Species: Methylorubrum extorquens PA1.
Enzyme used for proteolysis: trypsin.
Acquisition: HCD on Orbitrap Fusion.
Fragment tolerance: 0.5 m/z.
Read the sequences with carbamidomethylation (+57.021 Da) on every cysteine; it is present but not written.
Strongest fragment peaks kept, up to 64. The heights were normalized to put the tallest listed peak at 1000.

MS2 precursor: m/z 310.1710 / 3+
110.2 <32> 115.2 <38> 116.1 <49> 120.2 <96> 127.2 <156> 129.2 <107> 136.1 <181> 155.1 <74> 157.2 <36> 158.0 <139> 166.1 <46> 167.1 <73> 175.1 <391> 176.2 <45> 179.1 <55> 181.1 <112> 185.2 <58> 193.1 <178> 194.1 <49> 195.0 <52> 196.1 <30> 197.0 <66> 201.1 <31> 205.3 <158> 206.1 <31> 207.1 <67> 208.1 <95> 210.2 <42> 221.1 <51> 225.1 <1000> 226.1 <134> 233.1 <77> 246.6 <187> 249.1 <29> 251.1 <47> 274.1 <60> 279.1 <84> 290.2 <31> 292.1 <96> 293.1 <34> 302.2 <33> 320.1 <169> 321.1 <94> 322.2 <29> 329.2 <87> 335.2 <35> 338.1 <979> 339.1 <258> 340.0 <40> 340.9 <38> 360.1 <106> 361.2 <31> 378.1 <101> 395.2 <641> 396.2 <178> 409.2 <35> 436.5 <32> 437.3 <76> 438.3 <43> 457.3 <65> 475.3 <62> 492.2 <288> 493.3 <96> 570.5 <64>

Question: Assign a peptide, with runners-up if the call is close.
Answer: SHLVPGYR
Probability correct: 98%
Close rivals: none

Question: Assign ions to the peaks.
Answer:
  225.1 b2
  338.1 y2 or b3
  395.2 y3
  175.1 y1
  492.2 y4
  246.6 y4++
  136.1 immonium Y
  396.2 y3 13C
  320.1 b3-H2O or y2-H2O
  158.0 y1-NH3
  378.1 y3-NH3 or b7++
  493.3 y4 13C
  437.3 b4
  207.1 b2-H2O
  197.0 a2

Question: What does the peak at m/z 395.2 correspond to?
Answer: m/z 395.2 is labelled y3, which refers to the last 3 residues (GYR), charge 1+.

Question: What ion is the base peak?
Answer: m/z 225.1 is due to b2, that is, the first 2 residues (SH), charge 1+.

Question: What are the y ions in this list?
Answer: y1, y3 and y4.